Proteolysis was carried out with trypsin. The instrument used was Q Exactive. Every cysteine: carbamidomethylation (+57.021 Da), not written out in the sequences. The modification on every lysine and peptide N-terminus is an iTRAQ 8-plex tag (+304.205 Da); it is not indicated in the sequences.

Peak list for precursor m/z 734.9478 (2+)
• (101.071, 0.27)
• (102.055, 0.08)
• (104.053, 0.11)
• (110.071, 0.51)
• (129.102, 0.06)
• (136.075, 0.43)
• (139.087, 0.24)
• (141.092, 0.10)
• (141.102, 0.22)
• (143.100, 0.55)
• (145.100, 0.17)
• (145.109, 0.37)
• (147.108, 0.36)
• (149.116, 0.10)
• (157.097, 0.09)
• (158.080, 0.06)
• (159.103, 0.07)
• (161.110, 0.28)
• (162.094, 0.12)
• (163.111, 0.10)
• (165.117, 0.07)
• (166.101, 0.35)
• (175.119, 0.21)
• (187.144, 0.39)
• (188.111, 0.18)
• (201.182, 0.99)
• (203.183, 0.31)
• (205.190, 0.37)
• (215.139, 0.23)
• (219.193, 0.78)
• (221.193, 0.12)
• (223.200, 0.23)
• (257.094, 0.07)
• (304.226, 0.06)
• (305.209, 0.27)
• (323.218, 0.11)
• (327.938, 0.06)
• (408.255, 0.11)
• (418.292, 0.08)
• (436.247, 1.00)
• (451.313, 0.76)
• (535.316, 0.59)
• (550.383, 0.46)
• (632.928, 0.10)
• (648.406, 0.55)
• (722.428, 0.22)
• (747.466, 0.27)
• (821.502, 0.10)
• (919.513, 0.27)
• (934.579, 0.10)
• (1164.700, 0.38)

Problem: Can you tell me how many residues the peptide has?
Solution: Its length is 8 residues.

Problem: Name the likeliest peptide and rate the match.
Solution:
  MVLVGDVK	highly likely

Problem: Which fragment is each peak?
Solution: b1 (436.247) | y1 (451.313) | b2 (535.316) | y2 (550.383) | b6 (919.513) | intact tag (305.209) | b4 (747.466) | y4 (722.428) | imm M (104.053) | a1 (408.255) | y5 (821.502) | y6 (934.579)

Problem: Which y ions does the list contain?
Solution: y1, y2, y4, y5 and y6.

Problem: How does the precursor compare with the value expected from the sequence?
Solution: The m/z should be 734.9545 in theory, so the error is -9.1 ppm.

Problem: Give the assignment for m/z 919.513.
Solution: For m/z 919.513, the assignment is b6: the first 6 residues (MVLVGD), charge 1+.

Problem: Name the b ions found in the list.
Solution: b1, b2, b4 and b6.